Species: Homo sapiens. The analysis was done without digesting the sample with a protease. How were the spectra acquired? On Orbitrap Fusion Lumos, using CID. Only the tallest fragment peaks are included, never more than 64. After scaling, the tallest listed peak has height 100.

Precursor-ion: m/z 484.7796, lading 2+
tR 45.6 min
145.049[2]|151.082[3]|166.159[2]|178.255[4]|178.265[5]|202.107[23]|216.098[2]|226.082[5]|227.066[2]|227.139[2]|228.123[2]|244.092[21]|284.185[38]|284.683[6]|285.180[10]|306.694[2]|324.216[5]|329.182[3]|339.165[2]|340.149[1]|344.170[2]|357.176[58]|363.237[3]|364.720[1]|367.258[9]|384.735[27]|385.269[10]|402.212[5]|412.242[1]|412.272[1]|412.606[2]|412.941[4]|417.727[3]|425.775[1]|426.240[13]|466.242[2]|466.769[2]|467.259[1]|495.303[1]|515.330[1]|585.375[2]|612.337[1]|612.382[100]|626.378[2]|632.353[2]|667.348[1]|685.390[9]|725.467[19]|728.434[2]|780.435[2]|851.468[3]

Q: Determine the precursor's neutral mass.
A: The value is 967.545 Da, the product of (m/z − 1.00728) and 2.

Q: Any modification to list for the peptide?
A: No reportable modification.

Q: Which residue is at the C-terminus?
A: Valine (V).

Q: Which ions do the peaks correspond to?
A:
a2: 216.098
b2-H2O: 226.082
b2-NH3: 227.066
b2: 244.092
y6 2+: 306.694
a3: 329.182
b3-H2O: 339.165
b3-NH3: 340.149
b3: 357.176
y7 2+: 363.237
b8-NH3 2+: 417.727
b8 2+: 426.240
int PGRIA: 495.303
y5: 515.330
y6: 612.382
b6: 667.348
y7: 725.467
b7: 780.435
b8: 851.468

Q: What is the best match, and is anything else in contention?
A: NELPGRIAV
Estimated confidence: 99%

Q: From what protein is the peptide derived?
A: Astrotactin-2 (ASTN2, O75129), residues 125 to 133.

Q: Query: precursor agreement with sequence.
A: We calculate m/z 484.7798, so the error is -0.4 ppm.

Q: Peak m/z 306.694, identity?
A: You are looking at y6 2+ at m/z 306.694, which corresponds to the last 6 residues (PGRIAV), charge 2+.

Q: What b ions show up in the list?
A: b2, b3, b6, b7 and b8.